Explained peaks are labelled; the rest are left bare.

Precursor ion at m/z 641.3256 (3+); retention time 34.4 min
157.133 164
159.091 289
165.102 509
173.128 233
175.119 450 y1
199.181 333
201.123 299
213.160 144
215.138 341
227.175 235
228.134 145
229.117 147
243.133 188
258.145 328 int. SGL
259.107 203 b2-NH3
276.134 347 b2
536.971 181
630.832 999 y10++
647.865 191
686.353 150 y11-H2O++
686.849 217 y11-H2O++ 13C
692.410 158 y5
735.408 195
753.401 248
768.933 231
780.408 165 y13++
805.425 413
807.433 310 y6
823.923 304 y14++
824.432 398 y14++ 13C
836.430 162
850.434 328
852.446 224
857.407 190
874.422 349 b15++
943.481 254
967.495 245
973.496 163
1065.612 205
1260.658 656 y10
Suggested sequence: FQSGLEPENIDKEFLR, good
Formula: C86H132N22O28 | Monoisotopic mass: 1920.9581 Da | Cleavages seen: 6 of 15 | Observed mass: 1920.955 Da | Residues whose order the peaks leave open: F1-Q2, G4-E6, P7-I10, K12-L15

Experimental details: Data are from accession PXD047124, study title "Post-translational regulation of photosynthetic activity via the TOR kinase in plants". The biological material was derived from Nicotiana benthamiana. Sample details: material: leaf; treatment: biotin labelling; time: 2 h; extract: streptavidin enrichment of biotinylated proteins. The proteins underwent trypsin digestion. The mass spectrometer used was Q Exactive, with HCD as the fragmentation method.